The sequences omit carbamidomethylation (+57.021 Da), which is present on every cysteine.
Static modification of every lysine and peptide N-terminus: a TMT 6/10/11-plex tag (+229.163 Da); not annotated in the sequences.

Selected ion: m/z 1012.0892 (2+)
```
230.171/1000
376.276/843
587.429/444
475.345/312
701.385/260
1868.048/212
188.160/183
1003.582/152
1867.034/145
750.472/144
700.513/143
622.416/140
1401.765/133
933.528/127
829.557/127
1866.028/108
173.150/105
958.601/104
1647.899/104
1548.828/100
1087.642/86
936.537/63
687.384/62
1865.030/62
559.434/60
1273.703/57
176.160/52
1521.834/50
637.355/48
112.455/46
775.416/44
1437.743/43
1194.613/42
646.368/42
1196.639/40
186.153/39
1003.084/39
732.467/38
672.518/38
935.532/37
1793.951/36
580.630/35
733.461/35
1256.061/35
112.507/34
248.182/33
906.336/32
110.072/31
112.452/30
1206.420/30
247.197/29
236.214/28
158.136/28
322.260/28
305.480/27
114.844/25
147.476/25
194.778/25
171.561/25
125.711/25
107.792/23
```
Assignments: 376.28: y1 | 475.35: y2 | 622.42: y3 | 750.47: y4 | 936.54: y6 | 1194.61: y8 | 587.43: b1 | 700.51: b2 | 829.56: b3 | 958.60: b4 | 1087.64: b5 | 1273.70: b7 | 637.36: b7²⁺ | 1401.77: b8 | 701.39: b8²⁺ | 1548.83: b9 | 1647.90: b10 | 559.43: a1 | 672.52: a2 | 1003.08: parent-H2O²⁺ | 1003.58: parent-NH3²⁺ | 230.17: intact tag
Possible peptides: {"KLEEEGEQFVK": 0.99}
Elemental formula: C83[13C]12H154N17[15N]3O27
Calculated monoisotopic mass: 2022.1606 Da
Mass error: +1.6 ppm
Intensity explained: 68%
Cleavages seen: 9 of 10
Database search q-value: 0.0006
Measured neutral mass: 2022.164 Da

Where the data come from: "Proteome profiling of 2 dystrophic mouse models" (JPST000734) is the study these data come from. Taxon: Mus musculus. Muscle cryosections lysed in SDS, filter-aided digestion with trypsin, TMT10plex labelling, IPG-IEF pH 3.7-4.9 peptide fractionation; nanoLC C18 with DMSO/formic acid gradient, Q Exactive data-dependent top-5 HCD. Sample conditions: strain: C57BL/6 background; material: tibialis anterior muscle; health: mixed: healthy and Duchenne muscular dystrophy models; time: 80 weeks of age; multiplexed genotypes: wild type, mdx, mdx52 (3 mice each); fraction: IEF fraction 56. The protein sample was treated with trypsin for digestion. For these measurements the instrument was Q Exactive and fragmentation was done by HCD.